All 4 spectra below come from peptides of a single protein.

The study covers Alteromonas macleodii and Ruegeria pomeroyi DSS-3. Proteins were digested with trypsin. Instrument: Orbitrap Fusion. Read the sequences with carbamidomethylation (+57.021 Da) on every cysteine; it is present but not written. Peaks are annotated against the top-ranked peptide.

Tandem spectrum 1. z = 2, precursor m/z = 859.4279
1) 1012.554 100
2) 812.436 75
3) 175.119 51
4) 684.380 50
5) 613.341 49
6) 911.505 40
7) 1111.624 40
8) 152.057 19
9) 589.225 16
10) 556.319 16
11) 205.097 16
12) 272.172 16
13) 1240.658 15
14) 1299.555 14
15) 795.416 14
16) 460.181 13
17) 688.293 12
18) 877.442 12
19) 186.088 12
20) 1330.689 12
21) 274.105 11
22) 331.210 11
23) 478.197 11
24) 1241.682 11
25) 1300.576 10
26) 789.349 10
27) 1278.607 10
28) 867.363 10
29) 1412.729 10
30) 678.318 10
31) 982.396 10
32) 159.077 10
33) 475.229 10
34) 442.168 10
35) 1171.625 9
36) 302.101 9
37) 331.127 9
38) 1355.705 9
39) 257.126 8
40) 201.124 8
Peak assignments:
175.119 y1
331.210 y3
556.319 y5
613.341 y6
684.380 y7
812.436 y8
911.505 y9
1012.554 y10
1111.624 y11
1240.658 y12
1355.705 y13
1412.729 y14
205.097 b2
478.197 b5
795.416 y8-NH3
460.181 b5-H2O
589.225 b6-H2O
688.293 b7-H2O
789.349 b8-H2O
159.077 GT internal
186.088 QG internal
201.124 VT internal
257.126 QAG internal
274.105 TGD internal
302.101 GDE internal
331.127 GTGD internal
Assignment: FGTGDEVTVQAGPQGVR (99%)

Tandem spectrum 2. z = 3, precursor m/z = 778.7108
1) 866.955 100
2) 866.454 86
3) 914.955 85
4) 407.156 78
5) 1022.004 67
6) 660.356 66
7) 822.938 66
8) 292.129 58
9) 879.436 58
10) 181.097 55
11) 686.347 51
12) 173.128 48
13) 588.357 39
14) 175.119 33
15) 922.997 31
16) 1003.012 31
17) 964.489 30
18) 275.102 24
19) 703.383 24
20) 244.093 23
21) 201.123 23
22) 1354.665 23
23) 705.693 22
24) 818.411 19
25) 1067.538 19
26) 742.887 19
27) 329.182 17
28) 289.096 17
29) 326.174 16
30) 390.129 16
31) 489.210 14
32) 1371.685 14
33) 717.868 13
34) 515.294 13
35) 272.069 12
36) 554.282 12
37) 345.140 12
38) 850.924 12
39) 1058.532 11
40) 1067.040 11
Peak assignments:
175.119 y1
588.357 y5
703.383 y6
818.411 y7
1371.685 y12
686.347 y12++
742.887 y13++
850.924 y15++
879.436 y16++
914.955 y17++
964.489 y18++
1022.004 y19++
292.129 b2
407.156 b3
1354.665 y12-NH3
275.102 b2-NH3
390.129 b3-NH3
244.093 QD internal
345.140 AGSE internal
554.282 PEVID internal
Assignment: YQDVAGSEIPEVIDDDGTRVR (99%)

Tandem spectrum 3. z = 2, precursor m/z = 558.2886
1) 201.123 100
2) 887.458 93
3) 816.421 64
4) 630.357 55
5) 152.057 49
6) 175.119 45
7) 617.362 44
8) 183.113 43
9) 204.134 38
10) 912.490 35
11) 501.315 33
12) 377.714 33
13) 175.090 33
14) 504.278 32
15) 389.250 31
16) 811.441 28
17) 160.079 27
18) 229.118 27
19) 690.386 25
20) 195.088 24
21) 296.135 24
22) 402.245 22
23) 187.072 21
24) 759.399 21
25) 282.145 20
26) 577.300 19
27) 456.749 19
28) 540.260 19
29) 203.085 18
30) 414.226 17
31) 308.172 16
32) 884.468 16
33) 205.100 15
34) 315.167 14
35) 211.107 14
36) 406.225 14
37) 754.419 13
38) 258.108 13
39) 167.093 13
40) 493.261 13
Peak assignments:
175.119 y1
402.245 y3
501.315 y4
630.357 y5
759.399 y6
816.421 y7
887.458 y8
229.118 b2
211.107 b2-H2O
282.145 b3-H2O
201.123 a2
187.072 GE internal
258.108 AGE internal
Assignment: EVAGEEVNIR (99%)
Likely also present: MTGHLMLEGK [z=2] - y2 204.134, b5 540.260, y5 577.300, y6 690.386, y8 884.468

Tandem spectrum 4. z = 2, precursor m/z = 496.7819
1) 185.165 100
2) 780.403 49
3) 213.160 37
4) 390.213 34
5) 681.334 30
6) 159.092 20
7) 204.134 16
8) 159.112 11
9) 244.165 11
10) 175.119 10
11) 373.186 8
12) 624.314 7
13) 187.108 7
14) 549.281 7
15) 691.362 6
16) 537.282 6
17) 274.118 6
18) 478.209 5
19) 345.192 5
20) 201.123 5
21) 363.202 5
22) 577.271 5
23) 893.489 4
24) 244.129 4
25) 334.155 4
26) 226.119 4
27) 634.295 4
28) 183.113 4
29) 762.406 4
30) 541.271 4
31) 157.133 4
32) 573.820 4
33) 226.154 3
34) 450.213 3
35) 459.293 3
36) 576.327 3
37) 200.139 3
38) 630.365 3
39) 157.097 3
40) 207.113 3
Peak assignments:
204.134 y2
390.213 y3
537.282 y4
624.314 y5
681.334 y6
780.403 y7
893.489 y8
213.160 b2
187.108 y2-NH3
373.186 y3-NH3
185.165 a2
157.097 VG internal
226.119 VGS-H2O internal
244.129 VGS internal
334.155 FW internal
478.209 GSFW internal
159.092 imm. W
Assignment: VIVGSFWGK (99%)

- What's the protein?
  Pirin domain protein (SPO1737, Q5LSN0, Ruegeria pomeroyi).

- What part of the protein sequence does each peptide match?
  YQDVAGSEIPEVIDDDGTRVR (135-155), VIVGSFWGK (156-164), EVAGEEVNIR (223-232), FGTGDEVTVQAGPQGVR (243-259).

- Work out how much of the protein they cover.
  Coverage by residue: 57 of 303 (19%).